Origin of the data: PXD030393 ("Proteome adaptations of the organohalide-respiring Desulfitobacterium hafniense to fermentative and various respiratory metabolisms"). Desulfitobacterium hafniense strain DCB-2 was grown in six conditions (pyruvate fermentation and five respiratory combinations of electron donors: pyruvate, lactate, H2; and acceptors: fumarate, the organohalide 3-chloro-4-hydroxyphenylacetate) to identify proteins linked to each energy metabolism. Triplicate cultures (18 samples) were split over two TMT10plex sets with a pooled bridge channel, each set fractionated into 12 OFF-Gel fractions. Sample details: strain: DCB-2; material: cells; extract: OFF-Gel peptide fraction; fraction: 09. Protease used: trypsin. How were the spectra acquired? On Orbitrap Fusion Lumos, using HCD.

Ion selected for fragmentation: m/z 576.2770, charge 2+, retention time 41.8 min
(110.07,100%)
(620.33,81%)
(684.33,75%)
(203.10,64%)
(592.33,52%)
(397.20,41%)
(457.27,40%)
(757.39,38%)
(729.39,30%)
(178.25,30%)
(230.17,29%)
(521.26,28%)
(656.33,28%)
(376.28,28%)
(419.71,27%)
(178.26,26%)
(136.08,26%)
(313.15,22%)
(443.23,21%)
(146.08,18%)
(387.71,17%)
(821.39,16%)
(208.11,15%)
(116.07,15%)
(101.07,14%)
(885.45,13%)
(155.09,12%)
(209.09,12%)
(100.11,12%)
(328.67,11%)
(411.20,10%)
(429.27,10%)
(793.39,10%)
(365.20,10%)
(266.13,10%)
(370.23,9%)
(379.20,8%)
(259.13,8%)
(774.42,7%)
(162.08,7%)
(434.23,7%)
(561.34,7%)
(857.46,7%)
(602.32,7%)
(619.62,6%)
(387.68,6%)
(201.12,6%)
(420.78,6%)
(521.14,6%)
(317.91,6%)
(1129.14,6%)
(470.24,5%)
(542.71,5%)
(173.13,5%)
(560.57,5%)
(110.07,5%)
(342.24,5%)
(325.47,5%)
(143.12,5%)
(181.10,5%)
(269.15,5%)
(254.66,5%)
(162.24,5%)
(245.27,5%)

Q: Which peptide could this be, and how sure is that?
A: [+229.1629]-GM[+15.9949]SYHQPS, probability 0.98

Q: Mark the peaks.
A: 110.07 (imm(H)) | 620.33 (b(4)-64) | 684.33 (b(4)) | 203.10 (y(2)) | 457.27 (b(3)-64) | 757.39 (b(5)-64) | 230.17 (cleaved tag) | 521.26 (b(3)) | 656.33 (a(4)) | 136.08 (imm(Y)) | 313.15 (y(3)-18) | 821.39 (b(5)) | 101.07 (imm(Q)) | 885.45 (b(6)-64) | 411.20 (b(5)^2) | 793.39 (a(5)) | 370.23 (b(2)-64) | 434.23 (b(2))

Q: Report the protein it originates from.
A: Methylenetetrahydrofolate reductase (Dhaf_0077, B8FY41), residues 153 to 160.

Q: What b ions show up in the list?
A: b2, b3, b4 and b5.

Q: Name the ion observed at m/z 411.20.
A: For m/z 411.20, the assignment is b(5)^2: the first 5 residues (GMSYH), charge 2+.

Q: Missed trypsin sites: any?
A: Missed sites: 0.